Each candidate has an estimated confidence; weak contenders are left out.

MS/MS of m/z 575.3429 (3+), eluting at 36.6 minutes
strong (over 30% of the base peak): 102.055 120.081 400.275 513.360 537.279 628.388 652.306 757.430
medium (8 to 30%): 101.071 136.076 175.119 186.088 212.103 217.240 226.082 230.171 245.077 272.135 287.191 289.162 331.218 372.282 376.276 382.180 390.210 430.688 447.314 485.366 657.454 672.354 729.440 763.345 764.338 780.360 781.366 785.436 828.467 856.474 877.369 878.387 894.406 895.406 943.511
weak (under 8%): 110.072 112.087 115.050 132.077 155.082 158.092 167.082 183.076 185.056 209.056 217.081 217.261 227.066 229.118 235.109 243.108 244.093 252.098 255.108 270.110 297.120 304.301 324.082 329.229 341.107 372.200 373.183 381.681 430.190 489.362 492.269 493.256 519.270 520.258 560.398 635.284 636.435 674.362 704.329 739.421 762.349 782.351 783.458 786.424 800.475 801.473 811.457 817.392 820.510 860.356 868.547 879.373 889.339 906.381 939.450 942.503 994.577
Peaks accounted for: y1 = 376.276, y2 = 447.314, y3 = 560.398, y4 = 657.454, y4^2+ = 329.229, y6 = 868.547, b4 = 672.354, b5 = 785.436, b6 = 856.474, imm Q = 101.071, imm E = 102.055, tag ion = 230.171
First choice: (tmt)-AQENIAPNPLAK(tmt) (fairly high)
PTMs: a TMT 6/10/11-plex tag on the N-terminus and a TMT 6/10/11-plex tag on K12; Chemical formula: C71[13C]8H132N18[15N]2O22; Mass error: +2.0 ppm; Cleavages seen: 7 of 11; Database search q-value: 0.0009; From protein: Protein OSCP1 (Oscp1, Q4QQS3); Protein positions: 272-283; Protein's organism: Rattus norvegicus; Precursor neutral mass: 1723.007 Da; Order not shown by the fragments: A1-N4, P7-N8
Likely also present: (tmt)-GLIDEANQDFTNR, charge 3, m/z 574.63; its peaks: y1 = 175.119, y2 = 289.162, y3 = 390.210, b2 = 400.275, b3 = 513.360, y4 = 537.279, b4 = 628.388, y5 = 652.306, b5 = 757.430, y6 = 780.360, b6 = 828.467, y7 = 894.406

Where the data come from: Source organism: Rattus norvegicus. Sample details: material: adenohypophysis; multiplexed conditions: negative control and GnRH (gonadorelin) treated. The proteins underwent trypsin digestion. Spectra were acquired by HCD fragmentation; the instrument was Q Exactive HF.